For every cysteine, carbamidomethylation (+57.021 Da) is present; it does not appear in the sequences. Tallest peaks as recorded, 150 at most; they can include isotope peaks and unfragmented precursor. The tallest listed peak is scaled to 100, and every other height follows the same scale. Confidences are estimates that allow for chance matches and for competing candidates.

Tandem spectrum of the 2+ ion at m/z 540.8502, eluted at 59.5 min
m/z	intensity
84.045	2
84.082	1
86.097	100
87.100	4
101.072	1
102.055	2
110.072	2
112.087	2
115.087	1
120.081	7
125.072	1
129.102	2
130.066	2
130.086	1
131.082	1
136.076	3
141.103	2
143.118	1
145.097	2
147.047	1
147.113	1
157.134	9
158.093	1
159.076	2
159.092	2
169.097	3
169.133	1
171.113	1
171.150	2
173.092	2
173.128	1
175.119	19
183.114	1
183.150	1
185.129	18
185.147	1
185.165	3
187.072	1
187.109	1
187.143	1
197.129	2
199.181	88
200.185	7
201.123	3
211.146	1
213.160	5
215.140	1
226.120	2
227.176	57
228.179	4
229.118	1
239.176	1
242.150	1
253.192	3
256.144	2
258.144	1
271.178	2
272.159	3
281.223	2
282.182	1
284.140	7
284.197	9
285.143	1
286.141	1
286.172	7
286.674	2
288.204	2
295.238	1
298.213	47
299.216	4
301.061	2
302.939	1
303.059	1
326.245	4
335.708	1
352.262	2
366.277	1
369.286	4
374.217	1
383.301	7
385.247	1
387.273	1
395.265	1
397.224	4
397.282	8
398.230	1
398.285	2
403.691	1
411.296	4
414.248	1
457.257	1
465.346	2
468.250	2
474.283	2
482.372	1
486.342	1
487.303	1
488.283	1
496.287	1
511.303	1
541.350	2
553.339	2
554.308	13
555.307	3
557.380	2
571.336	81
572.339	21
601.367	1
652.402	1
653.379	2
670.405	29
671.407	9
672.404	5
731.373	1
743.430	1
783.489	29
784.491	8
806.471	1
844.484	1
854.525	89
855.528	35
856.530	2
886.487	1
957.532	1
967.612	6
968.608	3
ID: LLALVPWLR [near certain]
PTMs: none | Formula: C54H89N13O10 | Calculated monoisotopic mass: 1079.6855 Da | Bonds covered: 8 of 8 | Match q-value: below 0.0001 | Protein: Proteasome accessory factor C (FRAAL2881, Q0RLS9) | Residues: 11-19 | Taxon: Frankia alni | Residues whose order the peaks leave open: none
Fragment ions:
immonium L/I 86.097
immonium L/I 13C 87.100
immonium R-NH3 112.087
LA-CO internal 157.134
y1-NH3 158.093
immonium W 159.092
VP-CO internal 169.133
y1 175.119
LA internal 185.129
LV-CO internal 185.165
VP internal 197.129
a2 199.181
a2 13C 200.185
LV internal 213.160
b2 227.176
b2 13C 228.179
PW-CO internal 256.144
y2-NH3 271.178
PW internal 284.140
ALV internal 284.197
PW internal 13C 285.143
y4++ 286.172
y4++ 13C 286.674
y2 288.204
b3 298.213
b3 13C 299.216
y5++ 335.708
a4 383.301
PWL internal 397.224
LALV internal 397.282
PWL internal 13C 398.230
LALV internal 13C 398.285
b4 411.296
y3-NH3 457.257
y3 474.283
y4-NH3 554.308
y4-NH3 13C 555.307
y4 571.336
y4 13C 572.339
y5-NH3 653.379
y5 670.405
y5 13C 671.407
y6 783.489
y6 13C 784.491
y7 854.525
y7 13C 855.528
y7 13C2 856.530
y8 967.612
y8 13C 968.608
Looks chimeric with: SALLPAIADVDAVIVR (3+), giving b2 159.076, b3 272.159, b4 385.247, y3 387.273, y4 486.342, b6 553.339, y5 557.380, y6 672.404, y9 957.532

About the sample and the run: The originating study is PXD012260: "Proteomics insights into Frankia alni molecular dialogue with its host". The sample derives from Frankia alni ACN14a. Proteomic profiling of the nitrogen-fixing actinobacterium Frankia alni ACN14a to define proteins involved in its molecular dialogue with its actinorhizal plant host. Sample details: strain: ACN14a. Proteolytic enzyme: trypsin. For these measurements the instrument was Q Exactive.